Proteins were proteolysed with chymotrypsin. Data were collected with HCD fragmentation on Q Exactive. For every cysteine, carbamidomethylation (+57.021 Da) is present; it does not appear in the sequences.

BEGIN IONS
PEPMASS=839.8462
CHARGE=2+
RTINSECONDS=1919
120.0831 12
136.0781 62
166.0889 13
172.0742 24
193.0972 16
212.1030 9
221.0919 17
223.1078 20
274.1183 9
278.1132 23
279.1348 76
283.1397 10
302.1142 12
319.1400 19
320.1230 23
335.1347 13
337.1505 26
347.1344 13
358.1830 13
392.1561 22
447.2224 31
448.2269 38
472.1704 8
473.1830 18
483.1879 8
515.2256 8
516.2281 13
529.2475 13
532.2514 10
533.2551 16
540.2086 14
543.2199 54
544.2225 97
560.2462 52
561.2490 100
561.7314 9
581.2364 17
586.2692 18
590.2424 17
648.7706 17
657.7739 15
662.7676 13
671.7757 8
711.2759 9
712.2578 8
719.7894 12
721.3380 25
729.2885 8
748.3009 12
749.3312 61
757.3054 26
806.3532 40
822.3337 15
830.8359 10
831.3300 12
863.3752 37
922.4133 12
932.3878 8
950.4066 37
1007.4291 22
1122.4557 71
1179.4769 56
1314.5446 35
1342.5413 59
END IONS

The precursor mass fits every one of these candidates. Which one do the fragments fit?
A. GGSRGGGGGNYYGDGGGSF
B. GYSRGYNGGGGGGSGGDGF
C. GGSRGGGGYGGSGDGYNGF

C, peptide GGSRGGGGYGGSGDGYNGF. The counts of b and y ions that match are 5 for A, 4 for B and 19 for C.

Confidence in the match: confident
Peak labels: 120.0831 [Imm-F] | 136.0781 [Imm-Y] | 166.0889 [y1] | 193.0972 [GY-28 internal] | 221.0919 [GY internal] | 223.1078 [y2] | 278.1132 [YN internal] | 319.1400 [y3-18] | 320.1230 [y3-17] | 335.1347 [GYN internal] | 337.1505 [y3] | 358.1830 [b4] | 392.1561 [GYNG internal] | 483.1879 [y4-17] | 529.2475 [b7] | 540.2086 [y5-17] | 561.7314 [b14(2+)] | 581.2364 [b15-18(2+)] | 586.2692 [b8] | 590.2424 [b15(2+)] | 662.7676 [b16-18(2+)] | 671.7757 [b16(2+)] | 711.2759 [y7-18] | 712.2578 [y7-17] | 719.7894 [b17-18(2+)] | 721.3380 [a9] | 729.2885 [y7] | 748.3009 [b18-18(2+)] | 749.3312 [b9] | 757.3054 [b18(2+)] | 806.3532 [b10] | 830.8359 [precursor-18(2+)] | 831.3300 [precursor-17(2+)] | 863.3752 [b11] | 922.4133 [a12] | 932.3878 [b12-18] | 950.4066 [b12] | 1007.4291 [b13] | 1122.4557 [b14] | 1179.4769 [b15] | 1314.5446 [a16] | 1342.5413 [b16]